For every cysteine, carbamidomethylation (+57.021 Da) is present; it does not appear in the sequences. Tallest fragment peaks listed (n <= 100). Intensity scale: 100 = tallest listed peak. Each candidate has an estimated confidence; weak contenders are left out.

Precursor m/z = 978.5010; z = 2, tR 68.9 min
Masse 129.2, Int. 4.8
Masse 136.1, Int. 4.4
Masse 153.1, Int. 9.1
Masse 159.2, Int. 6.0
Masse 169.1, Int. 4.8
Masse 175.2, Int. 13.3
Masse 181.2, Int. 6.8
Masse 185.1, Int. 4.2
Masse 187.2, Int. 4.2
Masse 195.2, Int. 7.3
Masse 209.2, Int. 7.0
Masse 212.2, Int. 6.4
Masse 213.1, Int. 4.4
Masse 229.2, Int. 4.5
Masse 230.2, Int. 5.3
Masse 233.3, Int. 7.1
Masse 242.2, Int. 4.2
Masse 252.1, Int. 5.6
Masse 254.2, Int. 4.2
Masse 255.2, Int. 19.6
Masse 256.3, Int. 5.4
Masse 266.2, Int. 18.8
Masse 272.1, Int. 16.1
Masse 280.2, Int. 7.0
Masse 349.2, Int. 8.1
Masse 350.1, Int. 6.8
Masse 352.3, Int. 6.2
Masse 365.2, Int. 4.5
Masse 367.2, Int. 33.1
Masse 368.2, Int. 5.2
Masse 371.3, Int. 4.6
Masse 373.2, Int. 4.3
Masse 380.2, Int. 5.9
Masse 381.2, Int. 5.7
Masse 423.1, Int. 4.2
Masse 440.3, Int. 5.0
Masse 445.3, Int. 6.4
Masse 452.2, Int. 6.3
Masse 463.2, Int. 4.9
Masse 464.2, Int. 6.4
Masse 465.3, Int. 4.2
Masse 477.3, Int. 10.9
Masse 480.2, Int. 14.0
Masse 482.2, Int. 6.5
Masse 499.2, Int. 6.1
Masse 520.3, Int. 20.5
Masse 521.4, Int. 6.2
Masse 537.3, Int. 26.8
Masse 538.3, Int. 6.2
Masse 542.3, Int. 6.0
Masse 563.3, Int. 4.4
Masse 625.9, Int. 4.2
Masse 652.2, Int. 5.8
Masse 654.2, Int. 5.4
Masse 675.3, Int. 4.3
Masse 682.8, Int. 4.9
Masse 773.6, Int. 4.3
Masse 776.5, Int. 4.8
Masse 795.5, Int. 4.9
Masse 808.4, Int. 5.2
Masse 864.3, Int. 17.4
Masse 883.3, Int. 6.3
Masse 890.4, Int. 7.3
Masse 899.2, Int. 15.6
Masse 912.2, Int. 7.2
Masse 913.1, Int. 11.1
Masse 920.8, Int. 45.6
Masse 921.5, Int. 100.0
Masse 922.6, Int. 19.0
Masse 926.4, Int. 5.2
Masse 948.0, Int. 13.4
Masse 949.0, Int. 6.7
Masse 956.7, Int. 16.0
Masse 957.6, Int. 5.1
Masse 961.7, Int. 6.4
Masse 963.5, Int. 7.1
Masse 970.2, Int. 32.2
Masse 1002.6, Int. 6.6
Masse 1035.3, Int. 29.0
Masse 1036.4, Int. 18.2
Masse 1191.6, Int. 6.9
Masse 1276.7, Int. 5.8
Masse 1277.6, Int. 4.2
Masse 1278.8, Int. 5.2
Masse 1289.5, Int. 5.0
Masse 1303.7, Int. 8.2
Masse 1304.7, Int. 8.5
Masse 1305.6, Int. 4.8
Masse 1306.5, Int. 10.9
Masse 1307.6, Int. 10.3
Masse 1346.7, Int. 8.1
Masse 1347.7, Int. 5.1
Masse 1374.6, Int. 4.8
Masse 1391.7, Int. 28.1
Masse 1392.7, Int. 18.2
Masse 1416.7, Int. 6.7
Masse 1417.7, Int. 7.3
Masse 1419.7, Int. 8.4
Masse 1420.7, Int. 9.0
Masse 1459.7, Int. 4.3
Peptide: not identified
Neutral mass: 1954.987 Da

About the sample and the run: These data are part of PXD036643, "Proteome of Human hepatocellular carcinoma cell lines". Species: Homo sapiens. Conditions of this sample: run type: fraction series; strain: HCCLM3; material: cultured cells; health: hepatocellular carcinoma; medium: DMEM with 10% fetal bovine serum; extract: whole-cell lysate tryptic peptides, high-pH reversed-phase fractionated; fraction: 6. The peptides come from proteins digested with trypsin. Spectra from Q Exactive HF, fragmentation method HCD. Fragment m/z values are accurate only to about 0.5.